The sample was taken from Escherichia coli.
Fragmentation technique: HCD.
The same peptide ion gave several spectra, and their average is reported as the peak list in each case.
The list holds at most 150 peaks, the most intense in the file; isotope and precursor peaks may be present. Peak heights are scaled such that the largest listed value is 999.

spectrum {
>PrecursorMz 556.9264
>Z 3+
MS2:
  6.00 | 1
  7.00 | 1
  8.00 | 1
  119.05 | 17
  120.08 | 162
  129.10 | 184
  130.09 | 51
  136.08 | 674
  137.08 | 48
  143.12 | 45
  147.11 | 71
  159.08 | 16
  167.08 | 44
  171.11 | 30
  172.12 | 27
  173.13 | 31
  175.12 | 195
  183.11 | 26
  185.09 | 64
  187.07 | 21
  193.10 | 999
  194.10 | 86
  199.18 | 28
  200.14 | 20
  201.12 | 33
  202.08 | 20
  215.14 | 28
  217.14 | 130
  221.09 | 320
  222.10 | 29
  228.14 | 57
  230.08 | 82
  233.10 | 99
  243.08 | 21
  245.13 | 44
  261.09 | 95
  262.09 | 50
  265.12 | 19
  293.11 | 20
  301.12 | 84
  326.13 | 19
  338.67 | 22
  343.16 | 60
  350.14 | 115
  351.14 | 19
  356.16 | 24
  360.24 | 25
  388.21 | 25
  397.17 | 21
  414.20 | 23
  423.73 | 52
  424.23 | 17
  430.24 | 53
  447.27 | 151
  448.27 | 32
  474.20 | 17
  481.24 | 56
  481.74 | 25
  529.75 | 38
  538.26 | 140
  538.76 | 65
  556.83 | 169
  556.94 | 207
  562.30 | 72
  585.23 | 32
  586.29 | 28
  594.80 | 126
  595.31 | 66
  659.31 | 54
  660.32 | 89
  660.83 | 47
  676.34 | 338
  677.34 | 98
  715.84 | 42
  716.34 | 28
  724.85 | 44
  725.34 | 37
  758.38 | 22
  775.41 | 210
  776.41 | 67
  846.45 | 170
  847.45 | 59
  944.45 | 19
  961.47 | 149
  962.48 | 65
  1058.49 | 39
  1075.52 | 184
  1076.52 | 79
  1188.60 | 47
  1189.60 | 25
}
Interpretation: GYEMLNDAVNDSGKR (very strong)
Mods: none
Calculated monoisotopic mass: 1667.7573 Da
Intensity explained: 83%
Backbone bonds with an ion: 12 of 14
Organism: Escherichia coli
Marked peaks:
a2: 193.10
Y immonium: 136.08
y6: 676.34
b2: 221.09
y7: 775.41
y1: 175.12
y10: 1075.52
y8: 846.45
y4: 447.27
y9: 961.47
y10(2+): 538.26
int(ML-CO): 217.14
y11(2+): 594.80
b3: 350.14
int(EM-CO): 233.10
y6+i: 677.34
int(EM): 261.09
y12(2+): 660.32
a2+i: 194.10
int(NDA): 301.12
int(ND): 230.08
y10+i: 1076.52
y5: 562.30
y7+i: 776.41
y11(2+)+i: 595.31
y10(2+)+i: 538.76
y9+i: 962.48
int(LND): 343.16
y8+i: 847.45
int(LN): 228.14
y9(2+): 481.24
y6-NH3: 659.31
y4-NH3: 430.24
y8(2+): 423.73
Y immonium+i: 137.08
y12(2+)+i: 660.83
y11: 1188.60
int(AV-CO): 143.12
y13(2+): 724.85
int(ML): 245.13
y13-H2O(2+): 715.84
y10-NH3: 1058.49
y10-NH3(2+): 529.75
y13(2+)+i: 725.34
y4+i: 448.27
int(AV): 171.11
b2+i: 222.10
y13-H2O(2+)+i: 716.34
y11-NH3(2+): 586.29
y3: 360.24
y11+i: 1189.60
y7(2+): 388.21
y9(2+)+i: 481.74
int(LNDA): 414.20
y6(2+): 338.67
y7-NH3: 758.38
int(EM-H2O): 243.08
int(DA): 187.07
int(YE): 293.11
int(ND-CO): 202.08
int(LN-CO): 200.14
y9-NH3: 944.45
int(YE-CO): 265.12
b3+i: 351.14
y8(2+)+i: 424.23
int(MLND): 474.20
int(DA-CO): 159.08